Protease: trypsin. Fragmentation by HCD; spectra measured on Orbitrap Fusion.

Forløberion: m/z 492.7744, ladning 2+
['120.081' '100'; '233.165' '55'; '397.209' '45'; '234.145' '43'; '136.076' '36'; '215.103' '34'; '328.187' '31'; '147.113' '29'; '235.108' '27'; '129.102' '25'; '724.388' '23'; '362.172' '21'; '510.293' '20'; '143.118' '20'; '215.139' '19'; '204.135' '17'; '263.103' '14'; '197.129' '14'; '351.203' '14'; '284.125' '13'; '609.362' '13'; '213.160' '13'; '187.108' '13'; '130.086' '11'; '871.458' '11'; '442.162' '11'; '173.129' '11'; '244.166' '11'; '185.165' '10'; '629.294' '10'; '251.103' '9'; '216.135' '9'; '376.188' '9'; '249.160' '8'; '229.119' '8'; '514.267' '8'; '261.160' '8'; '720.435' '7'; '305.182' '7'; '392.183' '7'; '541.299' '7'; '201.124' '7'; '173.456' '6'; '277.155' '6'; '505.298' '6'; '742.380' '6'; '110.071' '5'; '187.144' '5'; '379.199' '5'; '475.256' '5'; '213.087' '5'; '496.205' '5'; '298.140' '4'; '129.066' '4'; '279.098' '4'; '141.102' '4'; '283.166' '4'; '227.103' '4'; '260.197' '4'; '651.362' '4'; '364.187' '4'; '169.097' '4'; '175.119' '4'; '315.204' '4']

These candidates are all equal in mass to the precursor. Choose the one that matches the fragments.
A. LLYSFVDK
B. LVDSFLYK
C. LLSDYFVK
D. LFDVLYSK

Choose D, LFDVLYSK. Number of matched b and y ions: 2 for A, 4 for B, 2 for C and 11 for D.

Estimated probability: 99%
Peak assignments:
ion	m/z
immonium F	120.081
y1-H2O	129.102
y1-NH3	130.086
immonium Y	136.076
y1	147.113
internal VL-CO	185.165
internal DV-CO	187.108
internal VL	213.160
internal DV	215.103
y2-H2O	216.135
a2	233.165
y2	234.145
internal FD-CO	235.108
internal LY-CO	249.160
internal YS	251.103
b2	261.160
internal FD	263.103
internal LY	277.155
y5++	305.182
internal DVL	328.187
internal FDV	362.172
internal LYS	364.187
b3	376.188
y3-H2O	379.199
y3	397.209
b4	475.256
y4	510.293
y5	609.362
y6	724.388
y7	871.458